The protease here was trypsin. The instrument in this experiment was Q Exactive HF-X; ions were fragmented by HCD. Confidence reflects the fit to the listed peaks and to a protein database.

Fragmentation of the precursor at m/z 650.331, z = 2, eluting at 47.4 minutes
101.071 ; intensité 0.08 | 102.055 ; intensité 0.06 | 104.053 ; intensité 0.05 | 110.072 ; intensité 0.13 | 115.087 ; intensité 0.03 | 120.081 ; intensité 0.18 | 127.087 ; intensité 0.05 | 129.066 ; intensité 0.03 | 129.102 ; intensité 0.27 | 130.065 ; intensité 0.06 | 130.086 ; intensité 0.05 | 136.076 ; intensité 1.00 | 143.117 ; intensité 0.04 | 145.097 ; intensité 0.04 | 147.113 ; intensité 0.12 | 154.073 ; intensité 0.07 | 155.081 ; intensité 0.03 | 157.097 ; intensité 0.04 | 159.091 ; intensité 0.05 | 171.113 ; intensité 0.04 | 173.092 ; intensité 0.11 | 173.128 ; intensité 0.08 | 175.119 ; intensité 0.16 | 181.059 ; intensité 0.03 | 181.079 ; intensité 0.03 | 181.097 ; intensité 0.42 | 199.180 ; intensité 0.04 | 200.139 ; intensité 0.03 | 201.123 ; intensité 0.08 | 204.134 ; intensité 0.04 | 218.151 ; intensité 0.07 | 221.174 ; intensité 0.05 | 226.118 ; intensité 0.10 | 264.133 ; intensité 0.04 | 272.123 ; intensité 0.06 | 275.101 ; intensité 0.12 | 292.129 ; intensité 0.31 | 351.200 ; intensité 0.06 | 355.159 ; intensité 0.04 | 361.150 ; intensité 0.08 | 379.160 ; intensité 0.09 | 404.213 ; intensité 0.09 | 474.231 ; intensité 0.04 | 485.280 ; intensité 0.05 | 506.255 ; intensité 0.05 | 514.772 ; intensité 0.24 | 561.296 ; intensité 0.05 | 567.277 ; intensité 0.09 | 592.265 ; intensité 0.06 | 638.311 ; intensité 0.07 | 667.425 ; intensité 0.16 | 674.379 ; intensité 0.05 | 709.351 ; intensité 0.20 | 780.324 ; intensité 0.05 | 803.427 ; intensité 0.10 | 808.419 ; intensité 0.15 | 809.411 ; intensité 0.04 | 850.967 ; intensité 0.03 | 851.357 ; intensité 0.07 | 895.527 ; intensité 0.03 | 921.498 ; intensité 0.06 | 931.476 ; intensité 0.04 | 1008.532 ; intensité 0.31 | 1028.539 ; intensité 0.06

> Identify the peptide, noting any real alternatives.
YQSLVAAYGEAK
P(correct): 0.99

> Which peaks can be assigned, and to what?
m/z 147.113: y(1)
m/z 218.151: y(2)
m/z 404.213: y(4)
m/z 567.277: y(5)
m/z 638.311: y(6)
m/z 709.351: y(7)
m/z 808.419: y(8)
m/z 921.498: y(9)
m/z 1008.532: y(10)
m/z 292.129: b(2)
m/z 379.160: b(3)
m/z 129.102: y(1)-H2O
m/z 130.086: y(1)-NH3
m/z 200.139: y(2)-H2O
m/z 201.123: y(2)-NH3
m/z 275.101: b(2)-NH3
m/z 361.150: b(3)-H2O
m/z 474.231: b(4)-H2O
m/z 264.133: a(2)
m/z 143.117: int. VA-CO
m/z 171.113: int. VA
m/z 101.071: Imm-Q
m/z 102.055: Imm-E
m/z 136.076: Imm-Y

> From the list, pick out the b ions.
b2 and b3.